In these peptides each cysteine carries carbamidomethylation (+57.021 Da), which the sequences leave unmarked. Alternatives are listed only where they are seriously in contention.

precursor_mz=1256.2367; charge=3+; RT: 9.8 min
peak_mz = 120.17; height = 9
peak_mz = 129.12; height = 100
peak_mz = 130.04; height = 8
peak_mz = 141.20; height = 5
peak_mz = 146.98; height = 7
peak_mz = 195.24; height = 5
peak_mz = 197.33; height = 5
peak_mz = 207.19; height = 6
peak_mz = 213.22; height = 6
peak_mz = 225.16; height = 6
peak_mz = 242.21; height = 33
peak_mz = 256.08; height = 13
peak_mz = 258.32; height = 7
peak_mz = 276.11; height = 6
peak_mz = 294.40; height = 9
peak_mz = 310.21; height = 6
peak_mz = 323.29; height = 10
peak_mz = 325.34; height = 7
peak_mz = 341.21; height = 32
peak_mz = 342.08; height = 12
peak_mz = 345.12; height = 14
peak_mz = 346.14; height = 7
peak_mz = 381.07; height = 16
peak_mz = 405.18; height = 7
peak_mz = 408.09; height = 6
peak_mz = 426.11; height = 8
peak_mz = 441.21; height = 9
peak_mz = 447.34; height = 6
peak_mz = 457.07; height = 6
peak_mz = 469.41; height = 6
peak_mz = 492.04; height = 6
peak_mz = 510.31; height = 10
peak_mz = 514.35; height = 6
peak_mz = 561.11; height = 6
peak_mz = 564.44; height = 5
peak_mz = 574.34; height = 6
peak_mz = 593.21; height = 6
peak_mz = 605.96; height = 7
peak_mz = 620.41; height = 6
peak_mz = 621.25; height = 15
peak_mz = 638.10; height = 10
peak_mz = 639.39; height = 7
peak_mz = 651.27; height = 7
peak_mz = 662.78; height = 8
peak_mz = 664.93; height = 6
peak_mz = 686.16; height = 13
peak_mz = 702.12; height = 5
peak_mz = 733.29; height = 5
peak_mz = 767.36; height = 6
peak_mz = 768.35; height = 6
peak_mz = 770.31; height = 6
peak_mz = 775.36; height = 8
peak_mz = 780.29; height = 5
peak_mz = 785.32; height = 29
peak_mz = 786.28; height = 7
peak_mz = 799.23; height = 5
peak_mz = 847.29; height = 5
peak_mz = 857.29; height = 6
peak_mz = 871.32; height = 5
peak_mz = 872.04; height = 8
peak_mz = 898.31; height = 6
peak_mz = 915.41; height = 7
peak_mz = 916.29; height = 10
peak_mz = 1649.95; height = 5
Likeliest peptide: LKVESEENDQTFSEKPASSTEENCLEFQESFK, probability 0.90
Mods: only the fixed ones
Intensity explained: 56%
Cleavages seen: 12 of 31
Measured neutral mass: 3765.688 Da
Residues whose order the peaks leave open: L1-K2, E4-E6, N8-T20, N23-E26
Peak labels: 120.17 [immonium F], 129.12 [y1-H2O+], 146.98 [y1+], 225.16 [b2-NH3+], 242.21 [b2+], 256.08 [y4++], 276.11 [y2-H2O+], 294.40 [y2+], 323.29 [b3-H2O+], 341.21 [b3+], 381.07 [y3+], 408.09 [b7++], 510.31 [y4+], 621.25 [y5-NH3+ or b16+++], 638.10 [y5+], 651.27 [y10++], 686.16 [b6+], 767.36 [y6-H2O+], 768.35 [y6-NH3+], 780.29 [y12++], 785.32 [y6+], 786.28 [y6+ M+1]

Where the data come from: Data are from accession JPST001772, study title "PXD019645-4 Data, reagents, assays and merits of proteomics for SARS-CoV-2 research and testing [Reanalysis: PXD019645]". Digest: trypsin. The spectra were recorded on Orbitrap Fusion Lumos. Low-resolution MS/MS; allow 0.5 m/z on fragment masses.